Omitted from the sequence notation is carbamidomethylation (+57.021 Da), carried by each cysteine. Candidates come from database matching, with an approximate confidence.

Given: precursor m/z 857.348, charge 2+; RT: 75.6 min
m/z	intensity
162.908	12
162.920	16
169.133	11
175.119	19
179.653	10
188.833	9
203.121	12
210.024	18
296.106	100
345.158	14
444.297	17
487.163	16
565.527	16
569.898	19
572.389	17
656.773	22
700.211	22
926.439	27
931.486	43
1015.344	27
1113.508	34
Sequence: CYYDDACLSVYER [likely, 65%]
Observed mass: 1712.681 Da
Assignments: y(1) = 175.119; y(7) = 926.439; b(3) = 487.163; a(2) = 296.106; internal-ACL = 345.158

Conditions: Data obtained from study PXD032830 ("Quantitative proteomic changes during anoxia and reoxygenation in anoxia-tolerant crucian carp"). Recorded for this sample: organism: Carassius carassius. The protease here was trypsin. What were the spectra measured on? Q Exactive.